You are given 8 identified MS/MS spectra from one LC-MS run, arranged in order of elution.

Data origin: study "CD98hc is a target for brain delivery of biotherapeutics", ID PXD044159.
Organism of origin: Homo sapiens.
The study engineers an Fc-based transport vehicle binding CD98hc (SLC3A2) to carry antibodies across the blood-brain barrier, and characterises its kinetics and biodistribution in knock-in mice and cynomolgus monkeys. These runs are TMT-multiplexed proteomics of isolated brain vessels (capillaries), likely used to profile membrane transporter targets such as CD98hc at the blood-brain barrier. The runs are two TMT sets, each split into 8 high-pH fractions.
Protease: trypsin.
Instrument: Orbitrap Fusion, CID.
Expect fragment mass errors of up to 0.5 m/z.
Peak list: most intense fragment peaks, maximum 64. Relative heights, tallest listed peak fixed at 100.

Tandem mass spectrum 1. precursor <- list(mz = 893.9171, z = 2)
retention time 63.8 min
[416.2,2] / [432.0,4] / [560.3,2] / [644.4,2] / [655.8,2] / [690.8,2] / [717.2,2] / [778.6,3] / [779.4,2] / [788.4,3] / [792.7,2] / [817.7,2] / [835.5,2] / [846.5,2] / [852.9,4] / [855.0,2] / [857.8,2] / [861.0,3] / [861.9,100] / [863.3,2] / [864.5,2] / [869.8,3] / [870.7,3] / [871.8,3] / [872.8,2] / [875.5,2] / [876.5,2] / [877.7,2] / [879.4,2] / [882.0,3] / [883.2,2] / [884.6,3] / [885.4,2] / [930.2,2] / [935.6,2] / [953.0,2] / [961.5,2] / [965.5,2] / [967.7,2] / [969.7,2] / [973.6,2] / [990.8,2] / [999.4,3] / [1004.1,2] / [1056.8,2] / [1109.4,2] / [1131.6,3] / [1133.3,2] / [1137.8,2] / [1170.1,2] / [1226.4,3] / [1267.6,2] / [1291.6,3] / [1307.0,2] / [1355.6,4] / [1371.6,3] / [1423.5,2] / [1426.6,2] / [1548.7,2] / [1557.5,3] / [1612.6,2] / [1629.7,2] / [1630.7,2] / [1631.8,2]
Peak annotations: b1+ = 416.2 | y4+ = 432.0 | y8+ = 788.4 | b6+ = 999.4 | b8-H2O+ = 1109.4 | b9+ = 1226.4 | b10+ = 1355.6 | y13+ = 1371.6 | b11+ = 1426.6 | b13+ = 1612.6
Ranking:
1. [TMT6plex]-WSGYM[Oxidation]EGAVEAGER - 90%
Error: +0.1 ppm
Bond coverage: 6 of 13
Observed mass: 1785.820 Da

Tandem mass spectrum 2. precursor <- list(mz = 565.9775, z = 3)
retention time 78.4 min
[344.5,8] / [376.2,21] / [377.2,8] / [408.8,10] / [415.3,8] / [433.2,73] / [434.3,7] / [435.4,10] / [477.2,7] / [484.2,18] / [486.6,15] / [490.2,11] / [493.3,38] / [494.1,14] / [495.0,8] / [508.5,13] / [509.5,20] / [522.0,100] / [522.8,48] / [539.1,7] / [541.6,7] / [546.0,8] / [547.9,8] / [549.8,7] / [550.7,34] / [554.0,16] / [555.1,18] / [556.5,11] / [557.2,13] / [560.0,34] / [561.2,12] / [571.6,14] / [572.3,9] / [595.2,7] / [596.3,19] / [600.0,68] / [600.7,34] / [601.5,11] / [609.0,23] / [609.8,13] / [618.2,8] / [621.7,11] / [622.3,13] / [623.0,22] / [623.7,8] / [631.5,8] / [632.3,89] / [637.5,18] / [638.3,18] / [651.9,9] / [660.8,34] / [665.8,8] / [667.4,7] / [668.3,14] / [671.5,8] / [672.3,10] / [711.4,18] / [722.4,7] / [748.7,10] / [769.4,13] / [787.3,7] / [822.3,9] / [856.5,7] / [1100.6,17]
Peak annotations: y1+ = 376.2 | y1+ 13C = 377.2 | y2+ = 433.2 | y2+ 13C = 434.3 | b7-H2O++ = 484.2 | b7++ = 493.3 | b8++ = 550.7 | p-H2O+++ = 560.0 | y8++ = 571.6 | y3+ = 596.3 | b9++ = 632.3 | b10-H2O++ = 651.9 | b10++ = 660.8 | b4+ = 668.3 | y4+ = 711.4 | b5+ = 769.4 | y5-H2O+ = 822.3 | b6+ = 856.5 | b8+ = 1100.6
Ranking:
1. [TMT6plex]-EPVLTSEDYGK[TMT6plex] - 99%
Error: -1.5 ppm
Bond coverage: 8 of 10
Source protein: Spectrin alpha chain, erythrocytic 1 (SPTA1, P02549)
Observed mass: 1694.911 Da

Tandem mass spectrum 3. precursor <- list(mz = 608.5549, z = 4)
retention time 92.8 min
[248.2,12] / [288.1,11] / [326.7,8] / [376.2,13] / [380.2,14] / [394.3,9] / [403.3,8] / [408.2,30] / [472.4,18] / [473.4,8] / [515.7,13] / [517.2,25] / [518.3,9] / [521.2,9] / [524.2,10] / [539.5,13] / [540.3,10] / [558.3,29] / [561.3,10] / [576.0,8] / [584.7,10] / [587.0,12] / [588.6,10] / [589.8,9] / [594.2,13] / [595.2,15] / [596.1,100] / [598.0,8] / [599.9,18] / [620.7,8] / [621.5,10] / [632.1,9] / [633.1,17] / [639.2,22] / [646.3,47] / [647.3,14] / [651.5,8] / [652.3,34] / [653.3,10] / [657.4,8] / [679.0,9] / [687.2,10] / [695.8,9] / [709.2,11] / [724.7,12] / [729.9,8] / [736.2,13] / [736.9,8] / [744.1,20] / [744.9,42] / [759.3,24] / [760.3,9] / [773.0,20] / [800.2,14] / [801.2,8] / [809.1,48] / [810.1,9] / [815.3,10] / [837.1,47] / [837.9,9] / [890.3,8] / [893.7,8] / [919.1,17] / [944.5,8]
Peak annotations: y2+ = 288.1 | y3+ = 403.3 | y4+ = 517.2 | y4+ 13C = 518.3 | b9++ = 587.0 | y5+ = 646.3 | y5+ 13C = 647.3 | y6+ = 759.3 | y6+ 13C = 760.3 | b13++ = 773.0 | b14++ = 837.1 | b15++ = 893.7 | y8+ = 944.5
Ranking:
1. [TMT6plex]-HSAEVAGYQDSIGQLENDLR - 90%
Error: -3.0 ppm
Bond coverage: 8 of 19
Source protein: Alpha-internexin (INA, Q16352)
Observed mass: 2430.190 Da

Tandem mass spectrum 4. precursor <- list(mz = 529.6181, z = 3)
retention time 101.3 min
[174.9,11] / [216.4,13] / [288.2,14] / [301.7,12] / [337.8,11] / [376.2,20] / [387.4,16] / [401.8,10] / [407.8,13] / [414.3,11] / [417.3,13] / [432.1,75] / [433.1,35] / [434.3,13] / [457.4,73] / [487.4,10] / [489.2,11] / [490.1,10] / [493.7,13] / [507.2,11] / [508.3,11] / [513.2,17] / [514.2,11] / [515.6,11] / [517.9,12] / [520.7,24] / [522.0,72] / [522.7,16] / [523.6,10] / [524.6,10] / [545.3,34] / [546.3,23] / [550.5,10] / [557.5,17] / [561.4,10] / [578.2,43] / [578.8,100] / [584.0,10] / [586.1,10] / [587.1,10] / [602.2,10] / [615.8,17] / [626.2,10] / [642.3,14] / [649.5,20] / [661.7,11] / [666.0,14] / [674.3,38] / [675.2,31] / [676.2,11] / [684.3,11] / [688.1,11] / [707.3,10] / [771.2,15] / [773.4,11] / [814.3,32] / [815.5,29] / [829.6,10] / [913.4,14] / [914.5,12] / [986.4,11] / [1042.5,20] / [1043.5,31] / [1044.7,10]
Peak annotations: y1+ = 174.9 | y5++ = 337.8 | y6++ = 387.4 | b6++ = 407.8 | b2+ = 414.3 | y3+ = 432.1 | b7++ = 457.4 | b8++ = 522.0 | y4+ = 545.3 | b9++ = 578.8 | y5+ = 674.3 | b11++ = 707.3 | y6+ = 773.4 | b6+ = 814.3 | b7+ = 913.4 | b8+ = 1042.5
Ranking:
1. [TMT6plex]-ALVGDEVELPC[Carbamidomethyl]R - 99%
Error: -0.8 ppm
Bond coverage: 6 of 11
Source protein: Myelin-oligodendrocyte glycoprotein (MOG, Q16653)
Observed mass: 1585.832 Da

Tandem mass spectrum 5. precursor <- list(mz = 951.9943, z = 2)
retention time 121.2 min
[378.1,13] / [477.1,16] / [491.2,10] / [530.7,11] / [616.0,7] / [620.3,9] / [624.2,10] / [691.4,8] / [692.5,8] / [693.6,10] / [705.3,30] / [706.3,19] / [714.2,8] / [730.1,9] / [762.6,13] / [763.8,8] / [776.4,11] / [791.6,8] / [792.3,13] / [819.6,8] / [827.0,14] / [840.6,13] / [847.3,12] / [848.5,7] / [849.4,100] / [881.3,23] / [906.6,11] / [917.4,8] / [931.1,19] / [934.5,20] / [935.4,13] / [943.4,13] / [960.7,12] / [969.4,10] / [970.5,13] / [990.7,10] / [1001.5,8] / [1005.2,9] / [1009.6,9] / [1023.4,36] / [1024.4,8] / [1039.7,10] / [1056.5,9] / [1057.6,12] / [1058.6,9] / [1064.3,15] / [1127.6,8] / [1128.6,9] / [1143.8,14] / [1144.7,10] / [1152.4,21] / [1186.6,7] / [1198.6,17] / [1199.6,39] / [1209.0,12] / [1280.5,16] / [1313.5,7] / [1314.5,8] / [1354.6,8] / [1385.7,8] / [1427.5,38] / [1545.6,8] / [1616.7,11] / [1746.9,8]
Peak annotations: a2+ = 491.2 | b4+ = 705.3 | b5+ = 776.4 | a6+ = 819.6 | b6+ = 847.3 | b6+ 13C = 848.5 | b7+ = 934.5 | b7+ 13C = 935.4 | y9+ = 969.4 | y10+ = 1056.5 | y11+ = 1127.6 | y12+ = 1198.6 | y13+ = 1313.5 | y13+ 13C = 1314.5
Ranking:
1. [TMT6plex]-EC[Carbamidomethyl]ADAASPALSLAELR - 90%
Error: +1.1 ppm
Bond coverage: 5 of 15
Source protein: Colorectal mutant cancer protein (MCC, P23508)
Observed mass: 1901.974 Da

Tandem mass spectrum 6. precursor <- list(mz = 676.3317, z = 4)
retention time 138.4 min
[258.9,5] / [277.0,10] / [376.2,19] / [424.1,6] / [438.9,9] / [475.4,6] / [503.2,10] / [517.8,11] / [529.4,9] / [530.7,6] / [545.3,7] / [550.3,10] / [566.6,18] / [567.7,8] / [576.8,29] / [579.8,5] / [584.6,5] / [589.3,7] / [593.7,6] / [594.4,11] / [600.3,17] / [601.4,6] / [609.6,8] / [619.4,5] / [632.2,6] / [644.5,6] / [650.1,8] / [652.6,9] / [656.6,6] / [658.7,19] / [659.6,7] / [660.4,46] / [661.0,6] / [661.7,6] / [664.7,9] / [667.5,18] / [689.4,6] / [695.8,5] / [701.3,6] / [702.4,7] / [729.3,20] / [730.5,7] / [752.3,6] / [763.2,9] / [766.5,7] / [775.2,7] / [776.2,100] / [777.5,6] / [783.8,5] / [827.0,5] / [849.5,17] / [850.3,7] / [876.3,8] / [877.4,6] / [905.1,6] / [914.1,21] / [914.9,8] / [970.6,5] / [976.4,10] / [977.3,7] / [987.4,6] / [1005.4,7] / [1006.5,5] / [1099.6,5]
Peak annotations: b5++ = 438.9 | b6++ = 503.2 | y13+++ = 517.8 | b2+ = 529.4 | y14+++ = 566.6 | b7++ = 576.8 | b3+ = 600.3 | b3+ 13C = 601.4 | y15+++ = 609.6 | y10++ = 619.4 | y16+++ = 658.7 | b4+ = 729.3 | b4+ 13C = 730.5 | y19+++ = 763.2 | y13++ = 776.2 | y14++ = 849.5 | b5+ = 876.3 | y15++ = 914.1 | b6+ = 1005.4 | b6+ 13C = 1006.5
Ranking:
1. [TMT6plex]-WLAEM[Oxidation]EM[Oxidation]PDTLEDLEVVQHR - 90%
Error: +1.7 ppm
Bond coverage: 8 of 19
Source protein: Spectrin beta chain, erythrocytic (SPTB, P11277)
Observed mass: 2701.298 Da

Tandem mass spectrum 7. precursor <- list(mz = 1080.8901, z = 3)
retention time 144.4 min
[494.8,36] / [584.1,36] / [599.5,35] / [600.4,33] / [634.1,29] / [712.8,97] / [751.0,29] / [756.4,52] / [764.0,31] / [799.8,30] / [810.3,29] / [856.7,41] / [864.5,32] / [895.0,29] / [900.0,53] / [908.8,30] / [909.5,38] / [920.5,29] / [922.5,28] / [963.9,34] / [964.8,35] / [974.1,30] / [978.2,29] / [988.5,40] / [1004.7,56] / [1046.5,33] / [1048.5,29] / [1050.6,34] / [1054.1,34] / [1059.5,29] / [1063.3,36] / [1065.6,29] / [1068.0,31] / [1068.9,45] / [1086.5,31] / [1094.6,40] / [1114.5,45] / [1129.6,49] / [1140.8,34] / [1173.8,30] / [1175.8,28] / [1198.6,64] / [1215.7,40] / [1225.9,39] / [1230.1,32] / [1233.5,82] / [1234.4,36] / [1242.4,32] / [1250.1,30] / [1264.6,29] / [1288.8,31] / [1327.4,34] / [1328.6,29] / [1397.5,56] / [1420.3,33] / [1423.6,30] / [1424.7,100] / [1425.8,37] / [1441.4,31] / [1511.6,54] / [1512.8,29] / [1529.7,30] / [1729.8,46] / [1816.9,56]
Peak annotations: y6++ = 494.8 | y3+ = 634.1 | y10++ = 712.8 | b12-H2O++ or y11++ = 756.4 | b13-H2O++ = 799.8 | y13++ = 856.7 | b15-H2O++ = 900.0 | b15++ = 908.8 | y14++ = 920.5 | y6+ = 988.5 | y16++ = 1004.7 | b8+ = 1086.5 | b20++ = 1175.8 | y8+ = 1198.6 | b9+ = 1233.5 | b9+ 13C = 1234.4 | y21++ = 1264.6 | y10+ = 1424.7 | y10+ 13C = 1425.8 | y11+ = 1511.6 | y11+ 13C = 1512.8 | b12+ = 1529.7 | b14+ = 1729.8 | b15+ = 1816.9
Ranking:
1. [TMT6plex]-EPEEGTLTFPAQSLSPEPLPQEEEK[TMT6plex] - 99%
Error: -0.2 ppm
Bond coverage: 11 of 24
Source protein: Amyloid beta precursor protein binding family B member 1 (APBB1, O00213)
Observed mass: 3239.648 Da

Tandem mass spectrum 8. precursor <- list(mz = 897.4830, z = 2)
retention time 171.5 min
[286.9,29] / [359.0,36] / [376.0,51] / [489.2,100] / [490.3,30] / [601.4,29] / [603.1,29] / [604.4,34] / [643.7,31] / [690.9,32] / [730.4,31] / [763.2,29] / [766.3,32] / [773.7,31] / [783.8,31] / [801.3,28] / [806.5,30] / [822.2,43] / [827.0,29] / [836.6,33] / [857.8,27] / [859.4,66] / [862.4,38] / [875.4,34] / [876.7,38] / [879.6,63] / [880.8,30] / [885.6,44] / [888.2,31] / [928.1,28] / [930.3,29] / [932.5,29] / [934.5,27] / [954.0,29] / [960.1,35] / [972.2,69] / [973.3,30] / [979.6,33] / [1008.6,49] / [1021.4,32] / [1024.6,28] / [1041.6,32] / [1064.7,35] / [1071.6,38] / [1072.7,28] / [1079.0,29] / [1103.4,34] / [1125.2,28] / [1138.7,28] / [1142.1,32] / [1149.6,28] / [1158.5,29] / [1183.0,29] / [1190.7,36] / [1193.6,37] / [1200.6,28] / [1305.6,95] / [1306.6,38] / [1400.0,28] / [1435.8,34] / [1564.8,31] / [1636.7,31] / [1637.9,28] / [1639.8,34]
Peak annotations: b1+ = 359.0 | y1+ = 376.0 | y2+ = 489.2 | y2+ 13C = 490.3 | b3+ = 601.4 | y3+ = 604.4 | b4+ = 730.4 | y5+ = 822.2 | b5+ = 859.4 | p-H2O++ = 888.2 | b6+ = 972.2 | b6+ 13C = 973.3 | y7+ = 1064.7 | b7+ = 1103.4 | b8+ = 1190.7 | y8+ = 1193.6 | b9+ = 1305.6 | y9+ = 1306.6 | y10+ = 1435.8
Ranking:
1. [TMT6plex]-EELEELMSDIK[TMT6plex] - 99%
Error: -1.1 ppm
Bond coverage: 10 of 10
Source protein: Syntaxin-1A (STX1A, Q16623)
Observed mass: 1792.951 Da